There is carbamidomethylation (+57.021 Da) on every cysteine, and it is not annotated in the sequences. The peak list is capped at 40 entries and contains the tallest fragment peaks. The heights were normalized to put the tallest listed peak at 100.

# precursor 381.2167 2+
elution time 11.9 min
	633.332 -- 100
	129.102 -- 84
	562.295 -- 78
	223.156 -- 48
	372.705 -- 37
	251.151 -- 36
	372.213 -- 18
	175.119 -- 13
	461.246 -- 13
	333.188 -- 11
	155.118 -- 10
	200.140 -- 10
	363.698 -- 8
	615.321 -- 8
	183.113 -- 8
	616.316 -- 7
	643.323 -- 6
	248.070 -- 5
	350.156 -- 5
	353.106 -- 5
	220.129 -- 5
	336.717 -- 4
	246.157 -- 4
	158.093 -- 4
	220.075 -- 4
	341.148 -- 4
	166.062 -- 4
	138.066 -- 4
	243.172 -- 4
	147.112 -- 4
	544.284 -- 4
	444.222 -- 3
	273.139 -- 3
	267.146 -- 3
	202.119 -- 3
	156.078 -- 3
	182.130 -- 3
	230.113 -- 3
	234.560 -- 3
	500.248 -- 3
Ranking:
  KATQSAR, 0.99
Formula: C30H56N12O11 | Theoretical neutral mass: 760.4192 Da | Mass error: -0.4 ppm | Matched intensity: 56% | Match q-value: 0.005 | Source protein: Fucose binding lectin (B5AXH0) | Protein positions: 29-35 | Peptide ends: one end was not made by the enzyme
Peaks accounted for:
175.119	y1
246.157	y2
333.188	y3
461.246	y4
562.295	y5
633.332	y6
200.140	b2
158.093	y1-NH3
444.222	y4-NH3
544.284	y5-H2O
273.139	y5-NH3++
615.321	y6-H2O
182.130	b2-H2O
183.113	b2-NH3
372.213	precursor-H2O++
372.705	precursor-NH3++
202.119	int TQ-CO
230.113	int TQ

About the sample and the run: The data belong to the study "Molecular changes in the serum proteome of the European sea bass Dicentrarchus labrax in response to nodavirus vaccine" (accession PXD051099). Origin (species): Dicentrarchus labrax. Digestion of the proteins employed trypsin. Instrument of acquisition: Orbitrap Exploris 480.